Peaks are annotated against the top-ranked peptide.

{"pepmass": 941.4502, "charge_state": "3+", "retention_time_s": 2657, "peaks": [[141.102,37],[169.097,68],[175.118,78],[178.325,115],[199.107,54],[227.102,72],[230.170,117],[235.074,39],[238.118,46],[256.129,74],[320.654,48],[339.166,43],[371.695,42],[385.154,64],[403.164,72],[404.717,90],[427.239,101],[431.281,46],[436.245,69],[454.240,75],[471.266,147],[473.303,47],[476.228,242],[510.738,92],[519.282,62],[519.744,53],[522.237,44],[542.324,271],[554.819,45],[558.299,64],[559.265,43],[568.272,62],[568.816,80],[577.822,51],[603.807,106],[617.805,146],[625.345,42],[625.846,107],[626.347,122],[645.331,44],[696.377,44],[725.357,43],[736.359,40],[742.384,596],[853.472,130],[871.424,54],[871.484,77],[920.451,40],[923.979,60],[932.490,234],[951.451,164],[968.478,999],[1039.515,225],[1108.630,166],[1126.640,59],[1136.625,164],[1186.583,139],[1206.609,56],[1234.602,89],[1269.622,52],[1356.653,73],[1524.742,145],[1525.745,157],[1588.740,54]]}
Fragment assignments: y1 at 175.118; y5 at 471.266; y6 at 558.299; y7 at 645.331; y8 at 742.384; y8++ at 371.695; y9 at 871.424; y10 at 968.478; y11 at 1039.515; y12 at 1186.583; y16 at 1588.740; b2 at 473.303; b3++ at 320.654; b6 at 951.451; b6++ at 476.228; b7++ at 519.744; b8++ at 568.272; b9 at 1234.602; b9++ at 617.805; y5-NH3 at 454.240; y8-NH3 at 725.357; y13-CH4SO at 1269.622; y14-CH4SO at 1356.653; y16-CH4SO at 1524.742; b3-H3PO4 at 542.324; b6-H3PO4 at 853.472; b6-H3PO4++ at 427.239; b7-H2O++ at 510.738; b8-H3PO4++ at 519.282; b8-H2O++ at 559.265; b9-H3PO4 at 1136.625; b9-H3PO4++ at 568.816; b12-H3PO4++ at 696.377; b12-H2O++ at 736.359; a9 at 1206.609; internal PA-CO at 141.102; internal PA at 169.097; internal PE-CO at 199.107; internal PE at 227.102; internal SM[+15.9949] at 235.074; internal PAS-H2O at 238.118; internal PAS at 256.129; internal PASM[+15.9949] at 403.164; whole tag at 230.170; y16-CH4SO isotope at 1525.745
Top hit: [+229.1629]-SRS[+79.9663]PVDSPVPASM[+15.9949]FAPEPSSPGAAR
Probability: 95%
Elemental formula: C115[13C]4H190N32[15N]O42PS; Monoisotopic mass: 2821.3309 Da; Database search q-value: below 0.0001; From protein: GTP-binding protein 1 (Gtpbp1, O08582); Protein's organism: Mus musculus; Precursor neutral mass: 2821.329 Da; Residues the ladder does not order: S1-R2, P4-D6, P10-M13, P21-A24

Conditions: Sample: Mus musculus. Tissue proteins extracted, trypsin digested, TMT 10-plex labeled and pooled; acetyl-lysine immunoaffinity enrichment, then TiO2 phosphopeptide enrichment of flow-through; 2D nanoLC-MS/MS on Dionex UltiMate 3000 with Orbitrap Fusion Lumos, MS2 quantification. Recorded for this sample: strain: C57BL/6J; material: quadriceps muscle; extract: TiO2 phosphopeptide enrichment (acetyl-lysine flow-through); sex: female; mixed groups: young, aged, aged + Corylin, pooled reference. For digestion, trypsin was used. Spectra were acquired on Orbitrap Fusion Lumos.